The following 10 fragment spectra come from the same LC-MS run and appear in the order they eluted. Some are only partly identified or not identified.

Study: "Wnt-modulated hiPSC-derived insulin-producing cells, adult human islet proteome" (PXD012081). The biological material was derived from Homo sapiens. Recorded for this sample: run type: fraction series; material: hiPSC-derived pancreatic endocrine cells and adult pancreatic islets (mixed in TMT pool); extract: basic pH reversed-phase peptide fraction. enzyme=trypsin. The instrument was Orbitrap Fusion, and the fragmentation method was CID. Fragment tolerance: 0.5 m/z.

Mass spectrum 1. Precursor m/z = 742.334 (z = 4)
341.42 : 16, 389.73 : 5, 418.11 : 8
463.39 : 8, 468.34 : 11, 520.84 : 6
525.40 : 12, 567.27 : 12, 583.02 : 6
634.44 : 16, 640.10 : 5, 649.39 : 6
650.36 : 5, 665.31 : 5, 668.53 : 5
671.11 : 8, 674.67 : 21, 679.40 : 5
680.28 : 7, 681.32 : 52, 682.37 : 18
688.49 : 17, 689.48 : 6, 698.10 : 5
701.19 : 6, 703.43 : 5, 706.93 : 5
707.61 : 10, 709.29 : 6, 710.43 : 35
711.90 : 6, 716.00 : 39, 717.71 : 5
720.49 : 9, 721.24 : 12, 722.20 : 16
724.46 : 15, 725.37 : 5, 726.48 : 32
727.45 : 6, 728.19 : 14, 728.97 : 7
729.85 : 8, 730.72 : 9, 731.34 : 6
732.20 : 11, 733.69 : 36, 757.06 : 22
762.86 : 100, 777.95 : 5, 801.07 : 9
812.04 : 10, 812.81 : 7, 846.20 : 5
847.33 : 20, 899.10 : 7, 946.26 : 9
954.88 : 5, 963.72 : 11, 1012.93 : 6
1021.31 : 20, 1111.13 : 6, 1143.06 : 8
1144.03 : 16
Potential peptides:
  [TMT6plex]-THVNPM[Oxidation]DEEENEVNHVN[Deamidated]GEQENR 80%
  [TMT6plex]-THVNPM[Oxidation]DEEENEVNHVNGEQENR selected as M+1 5%
  [TMT6plex]-THVNPM[Oxidation]DEEENEVNHVNGEQ[Deamidated]ENR 5%
Fragment annotation under the best match: 341.42 b4(2+), 389.73 b5(2+), 418.11 y3, 468.34 b2, 520.84 b7(2+), 567.27 b3, 681.32 b4, 682.37 b4+i, 707.61 b16(3+), 732.20 y6, 847.33 y7, 946.26 y8, 954.88 y16-H2O(2+), 963.72 y16(2+), 1021.31 y17(2+)

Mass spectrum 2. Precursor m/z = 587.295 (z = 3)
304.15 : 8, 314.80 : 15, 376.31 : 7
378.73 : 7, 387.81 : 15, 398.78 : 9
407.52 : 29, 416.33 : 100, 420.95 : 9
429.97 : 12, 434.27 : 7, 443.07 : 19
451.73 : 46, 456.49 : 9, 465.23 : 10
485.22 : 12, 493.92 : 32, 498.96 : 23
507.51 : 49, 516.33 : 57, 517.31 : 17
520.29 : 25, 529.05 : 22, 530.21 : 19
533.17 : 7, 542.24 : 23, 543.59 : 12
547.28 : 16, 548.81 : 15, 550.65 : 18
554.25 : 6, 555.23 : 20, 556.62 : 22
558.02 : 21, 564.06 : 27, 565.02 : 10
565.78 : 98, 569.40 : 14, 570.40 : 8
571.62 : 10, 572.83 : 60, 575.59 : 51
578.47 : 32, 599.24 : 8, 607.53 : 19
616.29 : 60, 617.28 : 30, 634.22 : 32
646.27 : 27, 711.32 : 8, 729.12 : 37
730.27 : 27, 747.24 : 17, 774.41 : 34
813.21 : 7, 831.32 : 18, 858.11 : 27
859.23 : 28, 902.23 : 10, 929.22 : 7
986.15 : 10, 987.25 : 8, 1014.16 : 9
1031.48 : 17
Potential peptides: not identified

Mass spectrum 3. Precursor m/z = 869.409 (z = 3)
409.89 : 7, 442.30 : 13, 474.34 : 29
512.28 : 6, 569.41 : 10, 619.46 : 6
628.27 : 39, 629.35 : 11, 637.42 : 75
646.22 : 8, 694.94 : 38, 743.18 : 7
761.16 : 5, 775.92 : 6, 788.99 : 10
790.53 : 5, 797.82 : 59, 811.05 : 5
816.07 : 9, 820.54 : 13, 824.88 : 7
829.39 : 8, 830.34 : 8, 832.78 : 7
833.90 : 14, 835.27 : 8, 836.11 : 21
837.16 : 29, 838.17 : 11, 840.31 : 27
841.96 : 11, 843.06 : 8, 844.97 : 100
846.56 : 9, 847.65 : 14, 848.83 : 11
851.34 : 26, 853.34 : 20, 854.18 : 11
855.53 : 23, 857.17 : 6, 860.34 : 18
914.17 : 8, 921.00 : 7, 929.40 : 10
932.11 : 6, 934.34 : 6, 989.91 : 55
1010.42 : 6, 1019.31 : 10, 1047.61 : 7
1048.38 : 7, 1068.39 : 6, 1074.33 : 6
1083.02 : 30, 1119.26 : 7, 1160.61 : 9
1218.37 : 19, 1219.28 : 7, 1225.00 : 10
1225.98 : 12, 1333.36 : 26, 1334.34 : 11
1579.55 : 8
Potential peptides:
  [TMT6plex]-GPQGPP[Oxidation]GPP[Oxidation]GDDGMRGEDGEIGPR 55%
Fragment annotation: 442.30 y4, 512.28 b3, 628.27 y6, 629.35 y6+i, 637.42 y12(2+), 694.94 y13(2+), 743.18 y7, 836.11 b7, 837.16 y16(2+), 914.17 y18(2+), 929.40 y9, 932.11 b17(2+), 989.91 b18(2+), 1019.31 y20(2+), 1068.39 y10-NH3, 1083.02 b20(2+), 1160.61 y23(2+), 1218.37 b11, 1219.28 b11+i, 1333.36 b12, 1334.34 b12+i

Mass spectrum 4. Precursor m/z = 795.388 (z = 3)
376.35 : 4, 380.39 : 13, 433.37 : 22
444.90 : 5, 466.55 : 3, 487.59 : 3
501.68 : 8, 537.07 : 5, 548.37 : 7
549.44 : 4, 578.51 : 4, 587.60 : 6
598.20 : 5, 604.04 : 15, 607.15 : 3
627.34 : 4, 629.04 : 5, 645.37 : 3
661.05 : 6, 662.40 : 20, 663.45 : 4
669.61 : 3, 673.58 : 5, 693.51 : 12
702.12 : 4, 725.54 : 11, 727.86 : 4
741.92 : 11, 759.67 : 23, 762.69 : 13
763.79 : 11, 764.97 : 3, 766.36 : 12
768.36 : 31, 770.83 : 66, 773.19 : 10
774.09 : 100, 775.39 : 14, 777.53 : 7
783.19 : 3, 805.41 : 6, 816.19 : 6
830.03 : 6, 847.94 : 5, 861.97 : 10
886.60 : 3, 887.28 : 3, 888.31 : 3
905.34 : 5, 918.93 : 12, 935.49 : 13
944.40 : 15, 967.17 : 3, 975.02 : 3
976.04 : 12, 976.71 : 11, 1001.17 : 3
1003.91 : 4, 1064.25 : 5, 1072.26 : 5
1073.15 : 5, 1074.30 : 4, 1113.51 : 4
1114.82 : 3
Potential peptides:
  [TMT6plex]-EREDEIATM[Oxidation]EC[Carbamidomethyl]INN[Deamidated]GK[TMT6plex] 98%
Cleavages seen: 8 of 15
Fragment annotation: 376.35 y1, 380.39 b4(2+), 433.37 y2, 548.37 y3, 627.34 b3-NH3, 645.37 y4-NH3, 661.05 b9(2+), 662.40 y4, 663.45 y4+i, 725.54 b10(2+), 775.39 y5, 861.97 b12(2+) or y13-H2O(2+), 918.93 b13(2+), 935.49 y6, 976.71 b14(2+)

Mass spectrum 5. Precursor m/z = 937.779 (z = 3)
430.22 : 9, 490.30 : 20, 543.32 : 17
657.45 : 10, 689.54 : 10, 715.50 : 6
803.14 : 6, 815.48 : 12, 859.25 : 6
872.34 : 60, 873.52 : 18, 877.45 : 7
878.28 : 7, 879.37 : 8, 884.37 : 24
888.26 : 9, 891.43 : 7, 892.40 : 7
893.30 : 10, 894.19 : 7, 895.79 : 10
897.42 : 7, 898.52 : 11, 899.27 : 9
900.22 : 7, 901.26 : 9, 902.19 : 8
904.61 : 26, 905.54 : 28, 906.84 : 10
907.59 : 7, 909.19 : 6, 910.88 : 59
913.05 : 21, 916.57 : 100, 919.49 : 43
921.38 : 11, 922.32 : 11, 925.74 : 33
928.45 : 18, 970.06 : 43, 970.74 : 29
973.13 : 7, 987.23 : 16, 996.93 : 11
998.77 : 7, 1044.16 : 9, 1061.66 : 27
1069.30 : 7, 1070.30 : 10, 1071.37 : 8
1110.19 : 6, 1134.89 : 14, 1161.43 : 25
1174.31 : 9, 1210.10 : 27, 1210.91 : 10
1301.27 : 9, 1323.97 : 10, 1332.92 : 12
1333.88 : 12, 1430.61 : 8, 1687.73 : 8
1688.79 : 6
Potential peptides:
  [TMT6plex]-AEIPC[Carbamidomethyl]EDEQEQEHN[Deamidated]GPLDNK[TMT6plex] 90%
Cleavages seen: 9 of 19
Fragment annotation: 430.22 b2, 490.30 y2, 543.32 b3, 815.48 y5, 872.34 y6, 873.52 y6+i, 884.37 y13(2+), 913.05 b13(2+), 970.06 b14(2+), 998.77 b15(2+), 1134.89 y17(2+), 1161.43 b18(2+), 1430.61 b10, 1687.73 b12, 1688.79 b12+i

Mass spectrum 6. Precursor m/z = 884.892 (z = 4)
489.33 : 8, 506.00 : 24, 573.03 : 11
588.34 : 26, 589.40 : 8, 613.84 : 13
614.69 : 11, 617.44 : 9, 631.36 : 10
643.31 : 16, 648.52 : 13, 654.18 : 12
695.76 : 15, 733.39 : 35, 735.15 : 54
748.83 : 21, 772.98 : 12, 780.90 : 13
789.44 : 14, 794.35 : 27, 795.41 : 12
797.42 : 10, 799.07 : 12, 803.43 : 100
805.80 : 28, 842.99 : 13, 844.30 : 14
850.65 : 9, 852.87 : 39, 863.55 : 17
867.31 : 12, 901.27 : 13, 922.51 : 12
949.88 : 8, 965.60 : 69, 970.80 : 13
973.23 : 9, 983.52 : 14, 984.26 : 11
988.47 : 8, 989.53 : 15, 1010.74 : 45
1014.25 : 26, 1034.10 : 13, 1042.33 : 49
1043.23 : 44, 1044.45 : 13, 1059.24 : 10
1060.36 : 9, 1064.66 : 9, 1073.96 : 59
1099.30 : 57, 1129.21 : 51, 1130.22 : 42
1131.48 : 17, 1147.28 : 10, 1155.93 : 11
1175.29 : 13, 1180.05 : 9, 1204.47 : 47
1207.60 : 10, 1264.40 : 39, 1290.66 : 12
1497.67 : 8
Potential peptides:
  [TMT6plex]-C[Carbamidomethyl]LAGYYGDPIIGSGDHC[Carbamidomethyl]RPC[Carbamidomethyl]PC[Carbamidomethyl]PDGPDSGR selected as M+1 40%
Fragment annotation: 588.34 y6, 589.40 y6+i, 631.36 b4, 794.35 b5, 795.41 b5+i, 970.80 y17(2+), 983.52 b24(3+), 1014.25 b7 or y18(2+), 1042.33 y19(2+), 1099.30 y20(2+), 1129.21 b8, 1130.22 b8+i, 1204.47 y22(2+)

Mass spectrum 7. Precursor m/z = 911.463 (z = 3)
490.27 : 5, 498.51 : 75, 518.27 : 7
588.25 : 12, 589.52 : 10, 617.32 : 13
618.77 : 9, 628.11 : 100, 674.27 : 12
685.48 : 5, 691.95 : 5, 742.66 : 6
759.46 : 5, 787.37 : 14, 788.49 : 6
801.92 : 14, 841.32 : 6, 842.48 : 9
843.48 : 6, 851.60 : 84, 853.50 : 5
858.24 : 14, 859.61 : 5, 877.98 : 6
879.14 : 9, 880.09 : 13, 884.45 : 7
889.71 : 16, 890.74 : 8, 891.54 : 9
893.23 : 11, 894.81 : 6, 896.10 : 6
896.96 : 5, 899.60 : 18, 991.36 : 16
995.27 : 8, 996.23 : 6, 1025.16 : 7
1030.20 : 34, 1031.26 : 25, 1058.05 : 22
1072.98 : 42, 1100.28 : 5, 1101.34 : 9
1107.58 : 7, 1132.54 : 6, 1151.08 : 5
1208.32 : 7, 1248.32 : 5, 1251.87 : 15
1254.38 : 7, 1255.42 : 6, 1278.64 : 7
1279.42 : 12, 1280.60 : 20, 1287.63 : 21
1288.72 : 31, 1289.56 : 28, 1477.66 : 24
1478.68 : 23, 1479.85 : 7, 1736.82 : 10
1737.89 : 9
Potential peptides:
  [TMT6plex]-SNSVGIQDAFNDGSDSTFQK[TMT6plex]R selected as M+1 99%
Cleavages seen: 11 of 20
Fragment annotation: 490.27 a3, 498.51 y6(2+), 518.27 b3, 617.32 b4, 628.11 y9(2+), 674.27 b5, 685.48 y10(2+), 787.37 b6, 788.49 b6+i, 842.48 y13-H2O(2+), 851.60 y13(2+), 891.54 y5-NH3, 1058.05 y17(2+), 1107.58 y18(2+), 1151.08 y19(2+), 1208.32 y20(2+), 1279.42 b20(2+), 1477.66 b12, 1478.68 b12+i, 1736.82 b15, 1737.89 b15+i

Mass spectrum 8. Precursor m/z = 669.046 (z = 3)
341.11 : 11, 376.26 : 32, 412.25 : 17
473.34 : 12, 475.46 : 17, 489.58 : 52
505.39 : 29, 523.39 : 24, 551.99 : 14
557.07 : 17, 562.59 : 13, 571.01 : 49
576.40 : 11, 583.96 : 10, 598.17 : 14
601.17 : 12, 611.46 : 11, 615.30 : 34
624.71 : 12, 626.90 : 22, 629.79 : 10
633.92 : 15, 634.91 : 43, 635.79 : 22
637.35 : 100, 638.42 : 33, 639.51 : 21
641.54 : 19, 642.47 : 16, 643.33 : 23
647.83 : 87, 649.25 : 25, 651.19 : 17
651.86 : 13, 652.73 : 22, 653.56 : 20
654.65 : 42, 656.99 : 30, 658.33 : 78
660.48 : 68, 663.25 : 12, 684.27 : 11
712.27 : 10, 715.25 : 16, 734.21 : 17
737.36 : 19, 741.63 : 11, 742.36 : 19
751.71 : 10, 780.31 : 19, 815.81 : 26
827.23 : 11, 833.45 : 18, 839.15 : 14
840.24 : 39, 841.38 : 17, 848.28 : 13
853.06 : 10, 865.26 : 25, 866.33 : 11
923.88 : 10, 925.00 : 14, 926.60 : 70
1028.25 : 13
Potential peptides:
  [TMT6plex]-AALLNQHYQVN[Deamidated]FK[TMT6plex] 98%
Cleavages seen: 7 of 12
Fragment annotation: 376.26 y1, 489.58 b7(2+), 523.39 y2, 571.01 b8(2+), 634.91 b9(2+), 647.83 y8(2+), 663.25 precursor-H2O(3+), 737.36 y4, 853.06 y12(2+)

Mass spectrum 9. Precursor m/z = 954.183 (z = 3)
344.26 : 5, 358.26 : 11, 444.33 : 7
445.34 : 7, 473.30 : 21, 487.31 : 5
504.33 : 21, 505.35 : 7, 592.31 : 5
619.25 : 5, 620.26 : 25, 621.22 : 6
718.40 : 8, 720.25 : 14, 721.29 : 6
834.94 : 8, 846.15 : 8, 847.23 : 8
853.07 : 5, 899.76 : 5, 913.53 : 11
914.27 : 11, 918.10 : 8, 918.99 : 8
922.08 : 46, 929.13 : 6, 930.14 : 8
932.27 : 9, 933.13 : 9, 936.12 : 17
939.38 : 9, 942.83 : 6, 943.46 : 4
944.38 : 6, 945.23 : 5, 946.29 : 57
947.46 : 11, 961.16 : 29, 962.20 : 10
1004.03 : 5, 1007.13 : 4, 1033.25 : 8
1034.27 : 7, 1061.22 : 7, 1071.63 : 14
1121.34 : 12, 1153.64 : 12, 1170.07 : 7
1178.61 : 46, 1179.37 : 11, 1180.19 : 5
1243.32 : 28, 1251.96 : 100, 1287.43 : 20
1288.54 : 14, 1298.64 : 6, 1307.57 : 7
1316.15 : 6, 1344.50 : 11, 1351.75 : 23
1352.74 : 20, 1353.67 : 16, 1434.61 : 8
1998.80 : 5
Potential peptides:
  [TMT6plex]-QPVGNQEMENLK[TMT6plex]WEVDQK[TMT6plex] selected as M+1 99%
Cleavages seen: 9 of 17
Fragment annotation: 358.26 b1, 487.31 y2-NH3, 504.33 y2, 505.35 y2+i, 619.25 y3, 718.40 y4, 834.94 y17(3+), 847.23 y5, 914.27 b12(2+), 939.38 y11(2+), 1004.03 y12(2+), 1007.13 b13(2+), 1071.63 b14(2+), 1121.34 b15(2+), 1153.64 y15(2+), 1178.61 b16(2+), 1251.96 y17(2+)

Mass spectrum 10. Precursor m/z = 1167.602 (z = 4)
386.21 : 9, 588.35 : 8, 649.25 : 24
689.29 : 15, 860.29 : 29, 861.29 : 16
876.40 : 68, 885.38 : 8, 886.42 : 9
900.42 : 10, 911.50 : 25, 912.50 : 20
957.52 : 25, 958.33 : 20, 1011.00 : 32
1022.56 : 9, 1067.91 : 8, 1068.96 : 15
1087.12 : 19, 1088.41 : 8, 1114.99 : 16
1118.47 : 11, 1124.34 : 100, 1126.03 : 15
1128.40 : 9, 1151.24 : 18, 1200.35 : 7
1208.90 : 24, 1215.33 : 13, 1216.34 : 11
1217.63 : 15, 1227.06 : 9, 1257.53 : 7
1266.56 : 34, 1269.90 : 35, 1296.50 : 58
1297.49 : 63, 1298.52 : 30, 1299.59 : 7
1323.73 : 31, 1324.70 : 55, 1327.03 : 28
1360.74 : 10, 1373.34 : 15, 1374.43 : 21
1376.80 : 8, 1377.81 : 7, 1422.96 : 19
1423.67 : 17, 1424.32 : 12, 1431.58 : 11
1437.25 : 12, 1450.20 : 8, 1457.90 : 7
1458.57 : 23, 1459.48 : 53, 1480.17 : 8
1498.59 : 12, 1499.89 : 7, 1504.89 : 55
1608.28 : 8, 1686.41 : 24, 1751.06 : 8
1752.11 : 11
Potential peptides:
  [TMT6plex]-ETQTPVMAQPK[TMT6plex]EDEEEDDDVVAPK[TMT6plex]PPIEPEEEK[TMT6plex] selected as M+2 90%
  [TMT6plex]-ETQTPVMAQ[Deamidated]PK[TMT6plex]EDEEEDDDVVAPK[TMT6plex]PPIEPEEEK[TMT6plex] selected as M+1 5%
The extra dalton could be deamidation or an isotope peak.
Cleavages seen: 15 of 32
Fragment annotation under the best match: 588.35 b3, 689.29 b4, 860.29 y5, 861.29 y5+i, 876.40 y11(2+), 885.38 b6, 911.50 y12(2+), 957.52 b13(2+), 1011.00 y14(2+), 1067.91 y15(2+), 1126.03 y16(2+), 1151.24 b16(2+), 1208.90 b17(2+), 1215.33 b9, 1216.34 b9+i, 1266.56 b18(2+), 1296.50 y9, 1323.73 b19(2+), 1373.34 b20(2+), 1376.80 y20(2+), 1422.96 b21(2+), 1458.57 b22(2+), 1498.59 y22(2+), 1751.06 y11, 1752.11 y11+i